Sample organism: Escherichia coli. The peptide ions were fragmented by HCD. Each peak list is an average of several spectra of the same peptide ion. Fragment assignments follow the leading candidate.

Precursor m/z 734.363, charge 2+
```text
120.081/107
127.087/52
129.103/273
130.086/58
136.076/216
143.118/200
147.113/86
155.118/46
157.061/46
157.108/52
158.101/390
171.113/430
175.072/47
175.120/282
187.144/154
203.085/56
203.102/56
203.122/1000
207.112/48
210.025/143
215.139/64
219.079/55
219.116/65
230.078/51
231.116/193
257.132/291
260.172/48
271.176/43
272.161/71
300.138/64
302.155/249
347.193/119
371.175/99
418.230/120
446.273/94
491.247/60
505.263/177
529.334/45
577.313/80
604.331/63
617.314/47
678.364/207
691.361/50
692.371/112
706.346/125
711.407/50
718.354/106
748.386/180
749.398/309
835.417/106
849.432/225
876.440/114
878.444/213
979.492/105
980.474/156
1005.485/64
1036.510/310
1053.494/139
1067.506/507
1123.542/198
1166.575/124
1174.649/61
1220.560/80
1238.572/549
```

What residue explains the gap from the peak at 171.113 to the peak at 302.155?
Between the peaks lies a gap of 131.042, matching methionine (M), for which the residue mass is 131.040.

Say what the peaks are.
1067.506: y11
171.113: b2
129.103: y1-H2O
302.155: b3
849.432: y9
143.118: a2
748.386: y8
505.263: y5
980.474: y10
1166.575: y12
418.230: y4
347.193: y3
147.113: y1
272.161: y2-H2O
604.331: y6
130.086: y1-NH3
691.361: y7

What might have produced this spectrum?
VAMVSMTGSVSAGE(+14.02)K
How sure: 0.99
Alternative assignments: -

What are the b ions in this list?
b2 and b3.

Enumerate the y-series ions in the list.
y1, y3, y4, y5, y6, y7, y8, y9, y10, y11 and y12.